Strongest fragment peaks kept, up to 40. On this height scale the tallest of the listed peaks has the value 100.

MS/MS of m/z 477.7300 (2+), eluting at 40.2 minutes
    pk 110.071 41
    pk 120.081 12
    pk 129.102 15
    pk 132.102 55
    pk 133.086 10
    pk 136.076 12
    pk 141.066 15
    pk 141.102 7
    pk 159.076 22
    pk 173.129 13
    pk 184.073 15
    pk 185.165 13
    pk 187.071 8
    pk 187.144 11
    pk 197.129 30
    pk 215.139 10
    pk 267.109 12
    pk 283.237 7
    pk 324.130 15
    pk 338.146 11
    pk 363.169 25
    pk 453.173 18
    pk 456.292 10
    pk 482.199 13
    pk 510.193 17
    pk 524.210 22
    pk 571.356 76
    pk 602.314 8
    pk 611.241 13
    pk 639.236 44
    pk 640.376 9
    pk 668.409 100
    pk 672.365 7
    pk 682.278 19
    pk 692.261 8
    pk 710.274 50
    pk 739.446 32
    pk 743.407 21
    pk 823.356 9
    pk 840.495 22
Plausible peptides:
* GEDAHEALL - 0.99
Molecular formula: C40H63N11O16; Calculated mass: 953.4454 Da; Share of listed intensity explained: 40%; Bonds covered: 5 of 8; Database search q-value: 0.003; Protein match: Integrin alpha-3 (ITGA3, P26006); Position in protein: 667-675; Protein's organism: Homo sapiens
Peaks accounted for:
ion	m/z
immonium H	110.071
y1	132.102
a2	159.076
b2	187.071
internal DAH	324.130
internal AHE	338.146
internal EDAH	453.173
a5	482.199
b5	510.193
a6	611.241
b6	639.236
a7	682.278
b7-H2O	692.261
b7	710.274
b8	823.356

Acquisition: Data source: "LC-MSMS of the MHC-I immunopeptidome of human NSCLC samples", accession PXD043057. In terms of species, the sample is from Homo sapiens. Frozen tumor tissue homogenized in CHAPS lysis buffer; MHC I complexes immunoprecipitated with W6/32 antibody beads, acid-eluted, peptides desalted on C18 stage tips; label-free nanoLC-MS/MS (C18, positive mode) on Q Exactive HF or Orbitrap Exploris 480. Sample conditions: material: lung tumor tissue; clinical group: non-small cell lung carcinoma; extract: MHC class I immunoprecipitation (W6/32), eluted peptides. No protease step here; the peptides were measured undigested.